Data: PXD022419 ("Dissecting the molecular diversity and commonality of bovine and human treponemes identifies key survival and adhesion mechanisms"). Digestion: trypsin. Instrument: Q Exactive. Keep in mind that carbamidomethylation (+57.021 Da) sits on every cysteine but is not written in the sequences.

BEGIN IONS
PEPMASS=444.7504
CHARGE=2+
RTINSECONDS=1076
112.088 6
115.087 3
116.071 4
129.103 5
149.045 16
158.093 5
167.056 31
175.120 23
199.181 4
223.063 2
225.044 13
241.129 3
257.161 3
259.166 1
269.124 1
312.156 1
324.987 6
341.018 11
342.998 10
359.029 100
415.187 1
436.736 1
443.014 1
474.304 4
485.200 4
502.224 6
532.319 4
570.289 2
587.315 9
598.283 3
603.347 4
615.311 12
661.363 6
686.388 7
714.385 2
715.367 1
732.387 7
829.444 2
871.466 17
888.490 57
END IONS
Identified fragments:
mz,ion
112.088,imm(R-NH3)
158.093,y_1-NH3
175.120,y_1
257.161,y_2-NH3
269.124,b_2-NH3
415.187,b_3
474.304,y_4
485.200,b_4-NH3
502.224,b_4
587.315,a_5
598.283,b_5-NH3
603.347,y_5
615.311,b_5
686.388,a_6
714.385,b_6
715.367,y_6-NH3
732.387,y_6
888.490,p
Possible peptides:
* REESLVR, probability 99%
Molecular formula: C36H65N13O13
Monoisotopic mass: 887.4825 Da
Mass error: +4.2 ppm
Backbone bonds with an ion: 6 of 6
Order taken from the database: none